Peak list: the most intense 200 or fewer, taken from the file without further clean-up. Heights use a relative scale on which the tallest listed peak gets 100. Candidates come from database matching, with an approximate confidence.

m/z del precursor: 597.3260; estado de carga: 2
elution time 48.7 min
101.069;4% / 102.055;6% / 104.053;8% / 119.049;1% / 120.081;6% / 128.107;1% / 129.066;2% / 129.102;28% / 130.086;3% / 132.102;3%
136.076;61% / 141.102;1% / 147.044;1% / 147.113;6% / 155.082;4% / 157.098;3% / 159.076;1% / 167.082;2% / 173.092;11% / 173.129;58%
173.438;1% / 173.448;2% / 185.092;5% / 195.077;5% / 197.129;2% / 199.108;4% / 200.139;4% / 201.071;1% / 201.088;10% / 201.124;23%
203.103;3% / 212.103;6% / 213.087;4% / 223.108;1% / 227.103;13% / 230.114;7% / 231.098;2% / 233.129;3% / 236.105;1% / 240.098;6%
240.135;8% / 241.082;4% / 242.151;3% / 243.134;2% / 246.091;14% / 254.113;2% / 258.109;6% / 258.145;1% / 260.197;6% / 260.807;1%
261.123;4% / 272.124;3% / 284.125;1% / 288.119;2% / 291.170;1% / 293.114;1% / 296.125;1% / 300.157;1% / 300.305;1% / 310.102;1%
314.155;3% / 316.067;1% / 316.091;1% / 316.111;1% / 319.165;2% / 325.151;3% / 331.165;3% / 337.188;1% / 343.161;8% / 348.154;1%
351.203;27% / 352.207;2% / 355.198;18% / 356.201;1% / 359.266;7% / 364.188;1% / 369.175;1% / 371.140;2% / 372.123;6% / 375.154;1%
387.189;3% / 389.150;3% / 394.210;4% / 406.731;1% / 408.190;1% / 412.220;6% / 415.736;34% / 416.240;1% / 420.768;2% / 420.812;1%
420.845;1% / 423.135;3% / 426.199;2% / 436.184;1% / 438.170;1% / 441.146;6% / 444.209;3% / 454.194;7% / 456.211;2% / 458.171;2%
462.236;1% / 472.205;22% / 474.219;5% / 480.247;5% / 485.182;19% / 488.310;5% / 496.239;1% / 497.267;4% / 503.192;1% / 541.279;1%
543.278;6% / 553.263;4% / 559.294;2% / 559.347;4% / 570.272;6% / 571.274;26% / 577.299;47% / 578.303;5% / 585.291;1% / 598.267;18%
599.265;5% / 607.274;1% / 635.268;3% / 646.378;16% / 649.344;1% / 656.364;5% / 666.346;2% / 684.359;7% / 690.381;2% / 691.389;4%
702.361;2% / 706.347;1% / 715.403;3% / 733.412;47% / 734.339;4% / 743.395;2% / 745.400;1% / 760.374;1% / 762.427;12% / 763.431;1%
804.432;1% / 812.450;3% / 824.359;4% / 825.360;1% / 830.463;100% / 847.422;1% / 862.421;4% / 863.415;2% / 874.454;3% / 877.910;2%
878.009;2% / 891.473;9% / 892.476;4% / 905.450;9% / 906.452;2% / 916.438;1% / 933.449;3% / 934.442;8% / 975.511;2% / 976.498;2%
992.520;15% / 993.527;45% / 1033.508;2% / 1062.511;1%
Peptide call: SIYPSSAEVLK
Confidence: secure, 99%
Precursor error: +2.9 ppm | Bond coverage: 9 of 10 | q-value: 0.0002 | Observed mass: 1192.637 Da
What each peak is: 102.06 imm(E) | 129.10 y1-H2O | 130.09 y1-NH3 | 136.08 imm(Y) | 147.11 y1 | 157.10 internal-PS-CO | 159.08 internal-SA | 167.08 internal-PS-H2O | 173.09 internal-AE-CO | 173.13 a2 | 185.09 internal-PS | 201.09 internal-AE | 201.12 b2 | 233.13 internal-YP-CO | 254.11 internal-PSS-H2O | 260.20 y2 | 261.12 internal-YP | 272.12 internal-PSS | 288.12 internal-SAE | 300.16 internal-AEV | 343.16 internal-PSSA | 348.15 internal-YPS | 359.27 y3 | 364.19 b3 | 375.15 internal-SSAE | 387.19 internal-SAEV | 406.73 y8-H2O++ | 415.74 y8++ | 416.24 y8++ 13C | 472.21 internal-PSSAE | 488.31 y4 | 497.27 y9++ | 559.35 y5 | 571.27 internal-PSSAEV | 646.38 y6 | 706.35 b7 | 715.40 y7-H2O | 733.41 y7 | 812.45 y8-H2O | 830.46 y8 | 916.44 b9-H2O | 975.51 y9-H2O | 976.50 y9-NH3 | 993.53 y9
Another precursor seems to contribute: QEMNIPEKGF (2+, m/z 596.79): 223.11 y2 | 258.11 b2 | 351.20 y3 | 389.15 b3 | 480.25 y4 | 503.19 b4 | 577.30 y5 | 690.38 y6 | 804.43 y7

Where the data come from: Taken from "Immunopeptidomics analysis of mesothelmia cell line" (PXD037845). The analysed material came from Homo sapiens. Data were acquired on peptides that had not been treated with a protease. Acquisition instrument: Orbitrap Fusion.